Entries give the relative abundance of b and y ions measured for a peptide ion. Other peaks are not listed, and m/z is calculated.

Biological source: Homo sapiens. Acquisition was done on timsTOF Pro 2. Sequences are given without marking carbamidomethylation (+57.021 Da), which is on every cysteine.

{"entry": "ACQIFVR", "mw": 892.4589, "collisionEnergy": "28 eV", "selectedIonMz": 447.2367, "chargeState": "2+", "peakList": [[360.134, 2067, "b3"], [421.256, 1818, "y3"], [534.340, 1157, "y4"], [662.398, 10000, "y5"], [822.429, 1984, "y6"]]}

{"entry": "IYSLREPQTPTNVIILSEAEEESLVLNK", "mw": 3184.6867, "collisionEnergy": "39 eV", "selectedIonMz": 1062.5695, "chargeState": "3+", "peakList": [[374.240, 7705, "y3"], [430.237, 2974, "b7^2+"], [473.308, 3379, "y4"], [586.392, 3242, "y5"], [633.372, 1351, "b5"], [673.424, 10000, "y6"], [750.396, 3513, "b13^2+"], [802.467, 4729, "y7"], [806.938, 3242, "b14^2+"], [863.480, 7295, "b15^2+"], [931.509, 2837, "y8"], [950.517, 1351, "y17^2+"], [987.526, 1351, "b8"], [1028.060, 7974, "b18^2+"], [1060.552, 2837, "y9"], [1063.578, 1621, "b19^2+"], [1088.573, 1351, "b9"], [1131.589, 1487, "y10"], [1192.621, 1487, "b21^2+"], [1212.647, 1351, "y22^2+"], [1257.142, 3647, "b22^2+"], [1260.632, 3242, "y11"], [1300.658, 2837, "b23^2+"], [1347.664, 4055, "y12"], [1400.717, 2974, "b12"], [1406.734, 2837, "b25^2+"], [1460.748, 6758, "y13"], [1463.276, 2703, "b26^2+"], [1499.785, 3647, "b13"], [1573.832, 1351, "y14"], [1686.916, 2974, "y15"]]}

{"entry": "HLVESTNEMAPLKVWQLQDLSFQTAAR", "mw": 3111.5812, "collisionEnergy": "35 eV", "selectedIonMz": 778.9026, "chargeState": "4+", "peakList": [[246.156, 2424, "y2"], [418.241, 10000, "y4"], [447.246, 1010, "y8^2+"], [455.717, 2222, "b8^2+"], [546.299, 3838, "y5"], [566.293, 4849, "b5"], [625.330, 3030, "y11^2+"], [693.368, 5962, "y6"], [775.406, 4343, "b14^2+"], [780.400, 2323, "y7"], [781.384, 4749, "b7"], [782.399, 7173, "y13^2+"], [868.445, 1818, "b15^2+"], [893.484, 6362, "y8"], [910.427, 4949, "b8"], [932.475, 8789, "b16^2+"], [1001.049, 5151, "y17^2+"], [1008.511, 4646, "y9"], [1041.467, 4243, "b9"], [1112.504, 1212, "b10"], [1136.569, 2524, "y10"]]}

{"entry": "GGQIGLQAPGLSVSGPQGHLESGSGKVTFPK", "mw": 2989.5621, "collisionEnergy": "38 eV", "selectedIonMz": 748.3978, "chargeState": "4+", "peakList": [[243.109, 1794, "b3"], [244.166, 10000, "y2"], [356.193, 3333, "b4"], [391.234, 5259, "y3"], [413.214, 4744, "b5"], [492.282, 1282, "y4"], [504.280, 9229, "y10^2+"], [526.298, 1282, "b6"], [591.350, 3333, "y5"], [654.357, 3718, "b7"], [693.872, 2693, "y13^2+"], [719.445, 1538, "y6"], [722.383, 1282, "y14^2+"], [725.394, 1282, "b8"], [776.466, 1282, "y7"], [834.939, 5386, "y16^2+"], [863.450, 3975, "y17^2+"], [863.499, 5259, "y8"], [879.468, 2563, "b10"], [906.966, 6538, "y18^2+"], [920.520, 5000, "y9"], [956.500, 3333, "y19^2+"], [992.552, 7310, "b11"], [1000.016, 8203, "y20^2+"], [1007.552, 3333, "y10"], [1056.558, 5000, "y21^2+"], [1079.584, 1794, "b12"], [1133.595, 7563, "y23^2+"], [1136.595, 6665, "y11"], [1169.114, 4871, "y24^2+"], [1200.617, 6411, "b26^2+"], [1249.679, 2949, "y12"], [1443.759, 2949, "y14"]]}

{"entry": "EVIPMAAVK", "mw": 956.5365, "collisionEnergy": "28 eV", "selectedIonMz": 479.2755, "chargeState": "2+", "peakList": [[229.118, 3835, "b2"], [246.181, 1438, "y2"], [317.218, 1576, "y3"], [388.255, 5957, "y4"], [519.296, 1713, "y5"], [616.349, 10000, "y6"], [641.333, 685, "b6"], [729.433, 1438, "y7"]]}

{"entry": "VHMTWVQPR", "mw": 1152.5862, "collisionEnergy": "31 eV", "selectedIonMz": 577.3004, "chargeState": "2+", "peakList": [[237.135, 10000, "b2"], [368.175, 4590, "b3"], [400.230, 8687, "y3"], [469.223, 3936, "b4"], [499.299, 5410, "y4"], [655.302, 3770, "b5"], [685.378, 3770, "y5"], [754.370, 6885, "b6"], [786.426, 7539, "y6"], [917.466, 9507, "y7"], [1054.525, 1803, "y8"]]}

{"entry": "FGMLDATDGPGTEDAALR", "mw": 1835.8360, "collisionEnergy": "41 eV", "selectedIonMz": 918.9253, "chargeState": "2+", "peakList": [[288.203, 6279, "y2"], [336.138, 10000, "b3"], [359.240, 6045, "y3"], [430.277, 1279, "y4"], [449.222, 6514, "b4"], [545.304, 6978, "y5"], [564.249, 5581, "b5"], [635.286, 6743, "b6"], [674.347, 2441, "y6"], [736.333, 4419, "b7"], [775.394, 6162, "y7"], [832.416, 1163, "y8"], [851.360, 4302, "b8"], [908.382, 6396, "b9"], [929.469, 4187, "y9"], [986.490, 7905, "y10"], [1062.456, 1163, "b11"], [1101.517, 3022, "y11"], [1202.565, 5464, "y12"], [1273.602, 8955, "y13"], [1388.629, 3022, "y14"], [1407.573, 3489, "b14"], [1501.713, 3022, "y15"], [1549.647, 5347, "b16"]]}

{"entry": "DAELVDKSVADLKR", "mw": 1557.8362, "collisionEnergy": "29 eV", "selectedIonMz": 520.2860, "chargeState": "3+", "peakList": [[316.114, 4592, "b3"], [416.298, 6226, "y3"], [458.782, 5410, "y8^2+"], [516.296, 4285, "y9^2+"], [531.325, 2754, "y4"], [565.830, 10000, "y10^2+"], [572.280, 7041, "b11^2+"], [602.362, 7041, "y5"], [622.372, 5610, "y11^2+"], [686.893, 8569, "y12^2+"], [701.430, 2551, "y6"], [771.388, 2245, "b7"], [788.462, 3572, "y7"], [858.420, 1224, "b8"], [916.557, 4897, "y8"], [1031.584, 2245, "y9"], [1130.653, 2041, "y10"]]}

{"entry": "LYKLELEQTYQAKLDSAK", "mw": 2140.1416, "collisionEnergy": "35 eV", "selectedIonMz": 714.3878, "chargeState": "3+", "peakList": [[277.155, 2637, "b2"], [305.182, 6372, "y3"], [331.198, 2747, "y6^2+"], [405.250, 3735, "b3"], [420.209, 1208, "y4"], [430.745, 4065, "y8^2+"], [445.255, 2527, "b7^2+"], [509.284, 4944, "b8^2+"], [512.277, 9229, "y9^2+"], [518.334, 6265, "b4"], [533.293, 4504, "y5"], [559.808, 5054, "b9^2+"], [562.801, 2307, "y10^2+"], [626.830, 4395, "y11^2+"], [647.376, 1318, "b5"], [661.388, 2747, "y6"], [691.352, 2527, "y12^2+"], [732.425, 8130, "y7"], [747.894, 2747, "y13^2+"], [760.460, 7031, "b6"], [812.415, 2527, "y14^2+"], [860.484, 6265, "y8"], [861.477, 6045, "b14^2+"], [868.957, 7690, "y15^2+"], [889.503, 3186, "b7"], [933.004, 3845, "y16^2+"], [1014.536, 10000, "y17^2+"], [1017.562, 3186, "b8"], [1023.547, 2527, "y9"], [1118.609, 2966, "b9"], [1124.595, 4834, "y10"], [1381.696, 2417, "y12"]]}

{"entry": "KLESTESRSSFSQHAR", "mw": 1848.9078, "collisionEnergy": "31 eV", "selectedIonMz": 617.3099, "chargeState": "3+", "peakList": [[538.273, 5386, "y9^2+"], [559.309, 3718, "b5"], [581.789, 10000, "y10^2+"], [598.306, 2820, "y5"], [688.351, 5127, "b6"], [696.834, 2820, "y12^2+"], [740.350, 5386, "y13^2+"], [745.374, 2693, "y6"], [804.872, 9614, "y14^2+"], [832.406, 1282, "y7"], [861.414, 5898, "y15^2+"], [919.438, 5259, "y8"], [1339.649, 5771, "b12"]]}

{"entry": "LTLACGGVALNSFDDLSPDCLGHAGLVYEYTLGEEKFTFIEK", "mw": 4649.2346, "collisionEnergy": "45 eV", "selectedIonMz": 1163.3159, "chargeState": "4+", "peakList": [[215.139, 10000, "b2"], [328.223, 2253, "b3"], [399.260, 8311, "b4"], [673.334, 1549, "b7"], [772.402, 3098, "b8"], [843.439, 3381, "b9"], [956.523, 3381, "b10"], [998.501, 7041, "y16^2+"], [1070.566, 1691, "b11"], [1119.073, 5913, "y19^2+"], [1227.626, 1831, "y10"], [1458.710, 1691, "y25^2+"], [1459.197, 3098, "b28^2+"]]}

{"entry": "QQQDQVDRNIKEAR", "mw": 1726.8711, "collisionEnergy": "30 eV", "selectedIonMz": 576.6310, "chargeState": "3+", "peakList": [[246.156, 3276, "y2"], [365.714, 4707, "y6^2+"], [443.764, 6050, "y7^2+"], [501.278, 5210, "y8^2+"], [503.294, 3276, "y4"], [550.812, 5044, "y9^2+"], [613.300, 840, "b10^2+"], [614.841, 2942, "y10^2+"], [616.378, 4453, "y5"], [672.355, 7144, "y11^2+"], [730.421, 924, "y6"], [736.384, 10000, "y12^2+"], [741.868, 1848, "b12^2+"], [777.387, 2185, "b13^2+"], [800.414, 2522, "y13^2+"]]}